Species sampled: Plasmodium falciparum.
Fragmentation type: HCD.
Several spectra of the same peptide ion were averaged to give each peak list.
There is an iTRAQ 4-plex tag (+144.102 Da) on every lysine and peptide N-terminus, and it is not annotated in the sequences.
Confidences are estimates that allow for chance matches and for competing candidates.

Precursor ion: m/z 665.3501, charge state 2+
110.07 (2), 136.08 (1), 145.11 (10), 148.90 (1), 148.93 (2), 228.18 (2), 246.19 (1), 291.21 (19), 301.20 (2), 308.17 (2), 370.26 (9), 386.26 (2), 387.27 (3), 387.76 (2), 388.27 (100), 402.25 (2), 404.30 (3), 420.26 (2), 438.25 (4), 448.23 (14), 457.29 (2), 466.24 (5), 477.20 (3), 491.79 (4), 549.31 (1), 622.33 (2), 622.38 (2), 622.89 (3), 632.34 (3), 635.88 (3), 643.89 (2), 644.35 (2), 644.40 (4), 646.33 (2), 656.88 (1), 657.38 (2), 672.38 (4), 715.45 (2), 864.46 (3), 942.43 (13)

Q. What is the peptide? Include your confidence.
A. YASPTYDPK [confident]

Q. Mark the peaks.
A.
| m/z | ion |
|---|---|
| 291.21 | y(1) |
| 388.27 | y(2) |
| 864.46 | y(6) |
| 308.17 | b(1) |
| 466.24 | b(3) |
| 942.43 | b(7) |
| 370.26 | y(2)-18 |
| 448.23 | b(3)-18 |
| 646.33 | b(5)-18 |
| 438.25 | a(3) |
| 477.20 | internal PTYD |
| 136.08 | Imm-Y |
| 145.11 | intact tag |

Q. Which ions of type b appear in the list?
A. b1, b3 and b7.

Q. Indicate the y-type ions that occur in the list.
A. y1, y2 and y6.